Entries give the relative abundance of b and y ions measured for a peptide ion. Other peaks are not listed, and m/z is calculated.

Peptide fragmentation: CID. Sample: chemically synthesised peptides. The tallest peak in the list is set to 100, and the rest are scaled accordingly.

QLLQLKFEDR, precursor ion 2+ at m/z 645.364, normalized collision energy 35
175.119 / 1 [y1], 242.150 / 27 [b2], 290.146 / 81 [y2], 355.234 / 33 [b3],
362.739 / 1 [b6(2+)], 404.222 / 7 [y6(2+)], 419.188 / 22 [y3], 436.274 / 1 [b7(2+)],
468.251 / 17 [y7(2+)], 483.293 / 12 [b4], 500.795 / 7 [b8(2+)], 524.793 / 87 [y8(2+)],
558.308 / 2 [b9(2+)], 566.257 / 100 [y4], 581.335 / 31 [y9(2+)], 596.377 / 16 [b5],
694.352 / 84 [y5], 724.472 / 7 [b6], 807.436 / 74 [y6], 871.540 / 5 [b7],
935.495 / 51 [y7], 1000.583 / 46 [b8], 1048.579 / 60 [y8], 1115.609 / 30 [b9],
1161.663 / 2 [y9]

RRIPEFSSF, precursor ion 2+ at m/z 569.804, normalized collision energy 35
166.086 / 9 [y1], 253.118 / 34 [y2], 262.177 / 6 [b4(2+)], 313.210 / 49 [b2],
326.698 / 86 [b5(2+)], 340.150 / 6 [y3], 400.232 / 16 [b6(2+)], 426.294 / 28 [b3],
443.748 / 39 [b7(2+)], 487.219 / 100 [y4], 487.264 / 100 [b8(2+)], 491.753 / 2 [y8(2+)],
523.346 / 3 [b4], 616.261 / 1 [y5], 652.389 / 8 [b5], 713.314 / 42 [y6],
799.457 / 3 [b6], 826.398 / 18 [y7], 886.489 / 2 [b7], 973.521 / 2 [b8],
982.499 / 7 [y8]

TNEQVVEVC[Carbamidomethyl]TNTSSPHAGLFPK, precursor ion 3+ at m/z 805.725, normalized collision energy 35
244.166 / 1 [y2], 252.663 / 1 [y4(2+)], 281.173 / 1 [y5(2+)], 345.140 / 4 [b3],
385.221 / 3 [y7(2+)], 391.234 / 3 [y3], 433.748 / 2 [y8(2+)], 473.199 / 4 [b4],
477.264 / 4 [y9(2+)], 504.318 / 1 [y4], 561.340 / 3 [y5], 571.304 / 3 [y11(2+)],
572.267 / 13 [b5], 628.325 / 5 [y12(2+)], 632.377 / 2 [y6], 671.336 / 8 [b6],
678.849 / 21 [y13(2+)], 758.864 / 46 [y14(2+)], 769.436 / 7 [y7], 866.488 / 6 [y8],
872.920 / 58 [y16(2+)], 892.399 / 1 [b16(2+)], 899.447 / 5 [b8], 922.454 / 100 [y17(2+)],
927.918 / 1 [b17(2+)], 953.520 / 3 [y9], 956.429 / 1 [b18(2+)], 971.988 / 40 [y18(2+)],
1012.971 / 1 [b19(2+)], 1036.017 / 26 [y19(2+)], 1040.552 / 4 [y10], 1059.478 / 4 [b9],
1086.505 / 2 [b20(2+)], 1100.539 / 27 [y20(2+)], 1141.600 / 2 [y11], 1157.560 / 1 [y21(2+)],
1160.525 / 1 [b10], 1255.643 / 2 [y12], 1274.568 / 1 [b11], 1356.691 / 1 [y13],
1375.616 / 1 [b12], 1462.648 / 1 [b13], 1516.721 / 1 [y14], 1549.680 / 1 [b14],
1744.832 / 1 [y16], 1942.969 / 1 [y18]

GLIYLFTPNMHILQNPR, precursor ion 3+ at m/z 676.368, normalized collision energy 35
272.172 / 1 [y2], 284.197 / 5 [b3], 314.182 / 1 [y5(2+)], 370.724 / 1 [y6(2+)],
386.215 / 1 [y3], 439.254 / 1 [y7(2+)], 447.260 / 9 [b4], 514.273 / 1 [y4],
560.344 / 24 [b5], 561.795 / 8 [y9(2+)], 610.322 / 27 [y10(2+)], 627.357 / 1 [y5],
644.331 / 1 [b11(2+)], 660.846 / 31 [y11(2+)], 700.873 / 1 [b12(2+)], 707.413 / 8 [b6],
734.380 / 100 [y12(2+)], 740.441 / 1 [y6], 790.922 / 41 [y13(2+)], 808.460 / 6 [b7],
821.445 / 1 [b14(2+)], 877.500 / 1 [y7], 878.466 / 1 [b15(2+)], 905.513 / 1 [b8],
926.993 / 1 [b16(2+)], 1008.541 / 1 [y8], 1219.636 / 1 [y10], 1287.655 / 1 [b11]

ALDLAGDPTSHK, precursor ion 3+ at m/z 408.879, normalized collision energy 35
147.113 / 1 [y1], 185.128 / 8 [b2], 186.106 / 1 [y3(2+)], 236.629 / 1 [y4(2+)],
284.172 / 1 [y2], 285.156 / 5 [y5(2+)], 300.155 / 4 [b3], 342.669 / 1 [y6(2+)],
371.180 / 5 [y7(2+)], 371.204 / 5 [y3], 413.239 / 1 [b4], 463.241 / 9 [y9(2+)],
472.251 / 1 [y4], 484.277 / 1 [b5], 520.754 / 100 [y10(2+)], 541.298 / 1 [b6],
569.304 / 3 [y5], 577.296 / 4 [y11(2+)], 656.325 / 1 [b7], 684.331 / 1 [y6],
741.353 / 1 [y7], 812.390 / 1 [y8], 941.457 / 1 [b10]

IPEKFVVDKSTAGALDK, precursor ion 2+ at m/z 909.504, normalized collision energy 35
262.140 / 1 [y2], 340.187 / 4 [b3], 375.224 / 5 [y3], 445.751 / 5 [y9(2+)],
446.261 / 5 [y4], 468.282 / 9 [b4], 503.264 / 11 [y10(2+)], 503.282 / 11 [y5],
572.324 / 1 [b10(2+)], 574.320 / 12 [y6], 602.333 / 1 [y12(2+)], 615.350 / 12 [b5],
658.366 / 5 [b12(2+)], 675.367 / 6 [y7], 675.867 / 8 [y13(2+)], 714.419 / 32 [b6],
722.396 / 11 [b14(2+)], 739.914 / 29 [y14(2+)], 762.399 / 28 [y8], 778.938 / 18 [b15(2+)],
804.436 / 17 [y15(2+)], 813.487 / 30 [b7], 836.451 / 100 [b16(2+)], 852.962 / 75 [y16(2+)],
890.494 / 66 [y9], 928.514 / 45 [b8], 1005.521 / 27 [y10], 1056.609 / 13 [b9],
1104.589 / 36 [y11], 1143.641 / 6 [b10], 1203.658 / 32 [y12], 1244.688 / 2 [b11],
1315.726 / 10 [b12], 1350.726 / 34 [y13], 1372.747 / 4 [b13], 1443.784 / 8 [b14],
1478.821 / 6 [y14], 1556.868 / 7 [b15], 1607.864 / 3 [y15], 1671.895 / 3 [b16]

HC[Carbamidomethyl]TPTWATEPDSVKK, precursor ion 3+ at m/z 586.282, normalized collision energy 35
200.076 / 1 [b3(2+)], 231.158 / 4 [y4(2+)], 248.602 / 1 [b4(2+)], 275.208 / 3 [y2],
298.097 / 7 [b2], 299.126 / 1 [b5(2+)], 337.198 / 17 [y6(2+)], 374.276 / 3 [y3],
392.166 / 12 [b6(2+)], 399.145 / 7 [b3], 427.684 / 12 [b7(2+)], 452.243 / 11 [y8(2+)],
461.308 / 12 [y4], 478.208 / 10 [b8(2+)], 487.761 / 10 [y9(2+)], 496.197 / 2 [b4],
542.729 / 8 [b9(2+)], 576.335 / 27 [y5], 591.256 / 1 [b10(2+)], 597.245 / 21 [b5],
631.325 / 3 [y11(2+)], 648.769 / 1 [b11(2+)], 673.388 / 100 [y6], 679.851 / 6 [y12(2+)],
692.285 / 3 [b12(2+)], 730.375 / 13 [y13(2+)], 741.820 / 1 [b13(2+)], 783.324 / 23 [b6],
802.430 / 17 [y7], 805.867 / 6 [b14(2+)], 810.390 / 24 [y14(2+)], 854.361 / 21 [b7],
903.478 / 34 [y8], 955.409 / 4 [b8], 974.515 / 9 [y9], 1084.452 / 10 [b9],
1160.595 / 2 [y10], 1296.531 / 1 [b11], 1358.695 / 1 [y12], 1383.563 / 1 [b12],
1482.632 / 1 [b13]

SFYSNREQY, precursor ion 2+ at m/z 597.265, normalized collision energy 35
182.081 / 9 [y1], 235.108 / 29 [b2], 298.145 / 1 [y4(2+)], 310.140 / 9 [y2],
355.167 / 1 [y5(2+)], 378.177 / 1 [b6(2+)], 398.171 / 20 [b3], 439.182 / 4 [y3],
442.698 / 6 [b7(2+)], 480.215 / 91 [y7(2+)], 485.203 / 8 [b4], 506.728 / 100 [b8(2+)],
553.749 / 4 [y8(2+)], 595.283 / 1 [y4], 599.246 / 1 [b5], 709.326 / 19 [y5],
755.347 / 17 [b6], 796.358 / 61 [y6], 884.390 / 34 [b7], 959.422 / 69 [y7],
1012.448 / 33 [b8], 1106.490 / 1 [y8]

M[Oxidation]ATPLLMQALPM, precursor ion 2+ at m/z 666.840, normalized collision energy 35
219.080 / 2 [b2], 247.111 / 48 [y2], 320.127 / 3 [b3], 360.195 / 4 [y3],
417.180 / 2 [b4], 431.232 / 2 [y4], 530.264 / 7 [b5], 559.291 / 22 [y5],
643.348 / 23 [b6], 690.331 / 16 [y6], 774.389 / 23 [b7], 803.415 / 5 [y7],
902.447 / 4 [b8], 916.499 / 2 [y8], 973.485 / 8 [b9], 1013.552 / 12 [y9],
1086.569 / 100 [b10], 1183.621 / 2 [b11], 1185.637 / 1 [y11]

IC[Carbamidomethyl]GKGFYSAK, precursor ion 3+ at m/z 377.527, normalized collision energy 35
147.113 / 2 [y1], 153.095 / 1 [y3(2+)], 218.150 / 1 [y2], 230.123 / 1 [b4(2+)],
234.626 / 1 [y4(2+)], 258.634 / 1 [b5(2+)], 274.122 / 7 [b2], 305.182 / 4 [y3],
308.160 / 2 [y5(2+)], 331.143 / 2 [b3], 332.168 / 2 [b6(2+)], 336.671 / 1 [y6(2+)],
400.719 / 2 [y7(2+)], 413.699 / 1 [b7(2+)], 429.229 / 58 [y8(2+)], 457.215 / 1 [b8(2+)],
459.238 / 2 [b4], 468.245 / 5 [y4], 492.734 / 3 [b9(2+)], 509.245 / 100 [y9(2+)],
516.260 / 1 [b5], 615.314 / 1 [y5], 663.328 / 1 [b6], 672.335 / 7 [y6],
800.430 / 1 [y7], 826.392 / 1 [b7], 857.452 / 1 [y8], 913.424 / 1 [b8]

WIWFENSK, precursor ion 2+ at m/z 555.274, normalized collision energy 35
234.145 / 1 [y2], 239.119 / 1 [y4(2+)], 300.171 / 25 [b2], 348.188 / 3 [y3],
405.693 / 1 [y6(2+)], 477.230 / 4 [y4], 486.250 / 7 [b3], 624.299 / 16 [y5],
633.318 / 2 [b4], 762.361 / 1 [b5], 810.378 / 100 [y6], 876.404 / 1 [b6],
923.462 / 2 [y7], 963.436 / 1 [b7]